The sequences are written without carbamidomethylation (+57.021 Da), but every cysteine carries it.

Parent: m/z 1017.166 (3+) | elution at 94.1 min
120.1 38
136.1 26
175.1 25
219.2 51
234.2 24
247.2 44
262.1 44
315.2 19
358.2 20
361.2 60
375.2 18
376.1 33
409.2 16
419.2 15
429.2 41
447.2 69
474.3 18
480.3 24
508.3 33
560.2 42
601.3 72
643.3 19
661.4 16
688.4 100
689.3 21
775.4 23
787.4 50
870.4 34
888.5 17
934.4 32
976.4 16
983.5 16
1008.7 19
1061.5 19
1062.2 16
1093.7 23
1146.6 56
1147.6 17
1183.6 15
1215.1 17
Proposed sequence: VFNFIENPYRPVTFDYLM(ox)VSPQNSR
Confidence: firm
Other candidates: none in contention
Chemical formula: C140H205N35O40S
Intensity explained: 57%
Bond coverage: 12 of 24
Measured neutral mass: 3048.476 Da
Order not shown by the fragments: V1-F2, E6-N7, P8-L17, P21-Q22
Labelled peaks: 175.1: y1, 262.1: y2, 376.1: y3, 601.3: y5, 688.4: y6, 787.4: y7, 934.4: y8, 1093.7: y18++, 1215.1: y20++, 247.2: b2, 361.2: b3, 508.3: b4, 358.2: y3-H2O, 219.2: a2, 480.3: a4, 120.1: imm. F, 136.1: imm. Y, 689.3: y6 isotope

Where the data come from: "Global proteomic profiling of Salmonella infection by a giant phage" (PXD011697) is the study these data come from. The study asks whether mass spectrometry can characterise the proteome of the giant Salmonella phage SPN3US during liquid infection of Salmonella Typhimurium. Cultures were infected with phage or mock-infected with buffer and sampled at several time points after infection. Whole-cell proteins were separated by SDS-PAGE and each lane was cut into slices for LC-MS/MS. Sample conditions: organism: Salmonella enterica serovar Typhimurium; material: cells; medium: M9CA medium with glucose. Enzyme: trypsin. Spectra from Orbitrap Fusion Lumos. Low-resolution MS/MS; allow 0.5 m/z on fragment masses.